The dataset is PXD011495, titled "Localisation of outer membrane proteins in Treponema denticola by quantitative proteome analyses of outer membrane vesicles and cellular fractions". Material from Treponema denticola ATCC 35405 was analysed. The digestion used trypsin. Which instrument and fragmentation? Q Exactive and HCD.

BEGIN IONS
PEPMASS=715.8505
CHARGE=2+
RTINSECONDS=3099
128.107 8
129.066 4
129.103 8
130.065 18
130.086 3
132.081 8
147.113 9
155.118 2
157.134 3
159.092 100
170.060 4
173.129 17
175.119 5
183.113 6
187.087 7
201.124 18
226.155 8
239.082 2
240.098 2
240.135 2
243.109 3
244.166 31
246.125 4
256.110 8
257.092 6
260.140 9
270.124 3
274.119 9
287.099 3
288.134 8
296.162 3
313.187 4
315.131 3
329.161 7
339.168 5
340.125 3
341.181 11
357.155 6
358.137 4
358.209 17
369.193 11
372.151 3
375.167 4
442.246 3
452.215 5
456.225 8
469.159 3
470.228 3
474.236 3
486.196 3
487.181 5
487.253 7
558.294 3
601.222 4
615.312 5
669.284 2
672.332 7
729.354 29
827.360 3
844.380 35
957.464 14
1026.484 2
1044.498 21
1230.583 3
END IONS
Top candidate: VTWSIDGGGAENPK, confident
Formula: C62H95N17O22
Calculated monoisotopic mass: 1429.6838 Da
Bonds covered: 12 of 13
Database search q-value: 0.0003
Taxon: Treponema denticola
Annotation: 147.113 y1, 244.166 y2, 358.209 y3, 487.253 y4, 558.294 y5, 615.312 y6, 672.332 y7, 729.354 y8, 844.380 y9, 957.464 y10, 1044.498 y11, 1230.583 y12, 201.124 b2, 474.236 b4, 129.103 y1-H2O, 130.086 y1-NH3, 226.155 y2-H2O, 341.181 y3-NH3, 470.228 y4-NH3, 827.360 y9-NH3, 1026.484 y11-H2O, 183.113 b2-H2O, 369.193 b3-H2O, 456.225 b4-H2O, 173.129 a2, 129.066 internal GA, 243.109 internal GGGA, 246.125 internal WS-CO, 256.110 internal WS-H2O, 260.140 internal TW-CO, 270.124 internal TW-H2O, 274.119 internal WS, 287.099 internal DGGG, 288.134 internal TW, 315.131 internal AEN, 357.155 internal TWS-H2O, 372.151 internal GAEN, 375.167 internal TWS, 159.092 immonium W